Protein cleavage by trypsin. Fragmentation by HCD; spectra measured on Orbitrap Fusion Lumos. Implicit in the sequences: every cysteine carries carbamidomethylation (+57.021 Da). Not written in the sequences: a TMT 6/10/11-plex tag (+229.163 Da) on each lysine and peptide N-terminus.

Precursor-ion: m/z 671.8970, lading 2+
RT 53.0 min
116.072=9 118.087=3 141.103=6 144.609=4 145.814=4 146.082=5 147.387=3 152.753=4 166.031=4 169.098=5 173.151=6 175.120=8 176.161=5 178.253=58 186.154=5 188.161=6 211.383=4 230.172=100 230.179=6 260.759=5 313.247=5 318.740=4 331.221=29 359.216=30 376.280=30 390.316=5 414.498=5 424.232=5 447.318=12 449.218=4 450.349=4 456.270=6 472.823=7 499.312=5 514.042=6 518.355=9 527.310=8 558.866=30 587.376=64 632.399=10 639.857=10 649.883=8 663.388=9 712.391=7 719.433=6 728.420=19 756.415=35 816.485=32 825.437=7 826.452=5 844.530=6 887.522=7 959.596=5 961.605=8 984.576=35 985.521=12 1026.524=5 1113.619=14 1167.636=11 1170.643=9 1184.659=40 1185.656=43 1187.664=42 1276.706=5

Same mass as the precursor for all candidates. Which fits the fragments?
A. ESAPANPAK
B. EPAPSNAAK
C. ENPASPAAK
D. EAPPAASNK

Answer: B
How many b and y ions match? 4 for A, 12 for B, 6 for C and 6 for D.

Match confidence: firm, 99%
Fragment assignments: 376.280 -> y(1); 447.318 -> y(2); 518.355 -> y(3); 632.399 -> y(4); 719.433 -> y(5); 816.485 -> y(6); 887.522 -> y(7); 984.576 -> y(8); 359.216 -> b(1); 456.270 -> b(2); 527.310 -> b(3); 825.437 -> b(6); 331.221 -> a(1); 499.312 -> a(3); 663.388 -> p-NH3++; 230.172 -> whole tag